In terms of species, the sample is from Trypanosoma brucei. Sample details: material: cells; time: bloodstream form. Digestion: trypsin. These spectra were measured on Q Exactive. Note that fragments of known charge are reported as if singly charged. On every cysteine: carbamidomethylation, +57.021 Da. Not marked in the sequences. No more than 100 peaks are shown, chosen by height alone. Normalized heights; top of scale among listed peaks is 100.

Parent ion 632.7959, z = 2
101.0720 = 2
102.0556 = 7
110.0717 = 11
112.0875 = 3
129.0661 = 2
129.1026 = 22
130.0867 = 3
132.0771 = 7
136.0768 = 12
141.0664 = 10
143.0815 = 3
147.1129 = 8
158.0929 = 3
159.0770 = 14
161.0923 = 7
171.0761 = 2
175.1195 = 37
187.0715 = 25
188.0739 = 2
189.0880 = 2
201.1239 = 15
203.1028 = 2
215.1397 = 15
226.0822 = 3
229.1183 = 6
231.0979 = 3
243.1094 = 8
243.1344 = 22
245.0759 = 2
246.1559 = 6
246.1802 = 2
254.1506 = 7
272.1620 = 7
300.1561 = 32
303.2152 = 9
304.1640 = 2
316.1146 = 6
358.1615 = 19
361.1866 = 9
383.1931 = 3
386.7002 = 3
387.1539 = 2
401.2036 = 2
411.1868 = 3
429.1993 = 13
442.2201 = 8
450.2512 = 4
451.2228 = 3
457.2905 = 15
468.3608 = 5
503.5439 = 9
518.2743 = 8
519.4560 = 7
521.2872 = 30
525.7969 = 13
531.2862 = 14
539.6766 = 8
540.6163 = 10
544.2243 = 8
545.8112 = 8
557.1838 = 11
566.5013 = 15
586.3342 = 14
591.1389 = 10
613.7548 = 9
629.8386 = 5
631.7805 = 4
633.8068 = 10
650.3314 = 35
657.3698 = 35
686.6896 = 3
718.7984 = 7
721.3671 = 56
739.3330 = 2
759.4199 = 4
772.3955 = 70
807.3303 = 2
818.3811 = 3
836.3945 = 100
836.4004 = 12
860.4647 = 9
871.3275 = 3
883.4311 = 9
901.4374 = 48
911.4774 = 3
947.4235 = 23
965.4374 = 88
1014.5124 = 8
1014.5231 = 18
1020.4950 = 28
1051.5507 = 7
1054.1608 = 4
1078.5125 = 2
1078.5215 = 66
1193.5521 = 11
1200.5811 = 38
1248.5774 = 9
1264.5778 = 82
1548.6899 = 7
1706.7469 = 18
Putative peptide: ADLEDAEAM(ox)KR, 99%
PTMs: oxidation on M9 | Molecular formula: C50H85N15O21S | Calculated mass: 1263.5765 Da | Bond coverage: 10 of 10 | Observed mass: 1263.577 Da | Residues whose order the peaks leave open: none
Fragment annotation: 102.0556 (imm. E) | 112.0875 (imm. R-NH3) | 158.0929 (y1-NH3) | 159.0770 (a2) | 175.1195 (y1) | 187.0715 (b2) | 188.0739 (b2 M+1) | 201.1239 (int(DL-CO)) | 215.1397 (int(LE-CO)) | 229.1183 (int(DL)) | 243.1344 (int(LE)) | 245.0759 (int(ED)) | 272.1620 (a3) | 300.1561 (b3) | 303.2152 (y2) | 316.1146 (int(EDA)) | 358.1615 (int(DLE)) | 361.1866 (y6++) | 387.1539 (int(DAEA)) | 401.2036 (a4) | 411.1868 (b4-H2O) | 429.1993 (b4) | 450.2512 (y3) | 457.2905 (y4-CH4SO) | 521.2872 (y4) | 544.2243 (b5) | 586.3342 (y5-CH4SO) | 650.3314 (y5) | 657.3698 (y6-CH4SO) | 721.3671 (y6) | 772.3955 (y7-CH4SO) | 818.3811 (y7-H2O) | 836.3945 (y7) | 901.4374 (y8-CH4SO) | 947.4235 (y8-H2O) | 965.4374 (y8) | 1014.5231 (y9-CH4SO) | 1078.5215 (y9) | 1193.5521 (y10) | 1264.5778 (precursor)